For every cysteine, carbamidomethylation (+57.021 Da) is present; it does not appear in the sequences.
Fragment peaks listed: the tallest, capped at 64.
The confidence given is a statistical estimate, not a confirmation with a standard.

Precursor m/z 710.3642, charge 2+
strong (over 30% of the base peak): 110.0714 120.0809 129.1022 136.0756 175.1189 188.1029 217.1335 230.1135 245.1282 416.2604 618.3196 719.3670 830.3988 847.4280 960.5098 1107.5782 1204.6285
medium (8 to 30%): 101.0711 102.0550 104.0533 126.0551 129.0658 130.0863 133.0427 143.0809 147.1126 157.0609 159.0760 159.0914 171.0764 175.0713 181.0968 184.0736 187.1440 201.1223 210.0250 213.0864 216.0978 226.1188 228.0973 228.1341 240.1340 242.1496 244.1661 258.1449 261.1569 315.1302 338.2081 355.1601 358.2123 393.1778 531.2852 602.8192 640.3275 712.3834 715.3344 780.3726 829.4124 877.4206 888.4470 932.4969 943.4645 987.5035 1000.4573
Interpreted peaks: 101.07 imm. Q; 120.08 imm. F; 175.12 y1; 188.10 a2; 216.10 b2; 217.13 int PF-CO; 230.11 int QT; 242.15 int LQ; 245.13 int PF; 261.16 int FL; 358.21 int PFL; 416.26 y3; 531.29 y4; 602.82 y10 2+; 618.32 y5; 719.37 y6; 829.41 y7-H2O; 830.40 y7-NH3; 847.43 y7; 960.51 y8; 1107.58 y9; 1204.63 y10
First choice: NTPFLQTSDIQR
Confidence in the match: firm, 99%
Mods: none; Chemical formula: C61H98N18O21; Monoisotopic mass: 1418.7154 Da; Precursor error: -1.1 ppm; Explained intensity: 59%; Bonds covered: 9 of 11; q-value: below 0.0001; Protein match: Uncharacterized protein (A0AC11DXK9); Residues: 511-522; Species: Ovis aries; Observed mass: 1418.714 Da; Stretches of unproven order: N1-T2, I10-Q11

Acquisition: The material is from Ovis aries. Conditions of this sample: strain: hair sheep. Enzyme: trypsin. Acquisition instrument: Q Exactive Plus.